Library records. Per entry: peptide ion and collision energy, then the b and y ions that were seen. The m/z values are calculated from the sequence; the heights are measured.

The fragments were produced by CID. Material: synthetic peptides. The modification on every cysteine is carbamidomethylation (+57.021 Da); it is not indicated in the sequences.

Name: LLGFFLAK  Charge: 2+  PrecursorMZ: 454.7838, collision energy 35
227.1754 ... 270 b(2)
284.1969 ... 20 b(3)
398.2418 ... 10 y(7)^2
431.2653 ... 20 b(4)
478.3024 ... 20 y(4)
625.3708 ... 20 y(5)
682.3923 ... 999 y(6)
795.4763 ... 50 y(7)

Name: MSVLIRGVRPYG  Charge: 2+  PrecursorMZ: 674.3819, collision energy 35
219.0798 ... 50 b(2)
239.1026 ... 60 y(2)
318.1482 ... 160 b(3)
336.1554 ... 230 y(3)
402.7274 ... 100 y(7)^2
428.7573 ... 70 b(8)^2
431.2323 ... 110 b(4)
459.2694 ... 70 y(8)^2
492.2565 ... 290 y(4)
506.8079 ... 999 b(9)^2
515.8115 ... 190 y(9)^2
544.3163 ... 200 b(5)
555.3342 ... 140 b(10)^2
565.3456 ... 240 y(10)^2
591.3250 ... 230 y(5)
608.8617 ... 180 y(11)^2
636.8659 ... 320 b(11)^2
648.3464 ... 659 y(6)
700.4174 ... 240 b(6)
757.4389 ... 70 b(7)
804.4475 ... 60 y(7)
856.5073 ... 220 b(8)
917.5316 ... 50 y(8)
1012.6085 ... 100 b(9)
1030.6156 ... 40 y(9)
1129.6841 ... 30 y(10)

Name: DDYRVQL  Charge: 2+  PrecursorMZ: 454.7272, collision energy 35
132.1019 ... 80 y(1)
231.0612 ... 240 b(2)
260.1605 ... 140 y(2)
325.1506 ... 30 b(5)^2
339.7003 ... 40 y(5)^2
359.2289 ... 100 y(3)
389.1799 ... 999 b(6)^2
394.1245 ... 60 b(3)
397.2138 ... 40 y(6)^2
515.3300 ... 150 y(4)
550.2256 ... 150 b(4)
649.2940 ... 350 b(5)
678.3933 ... 420 y(5)
777.3526 ... 779 b(6)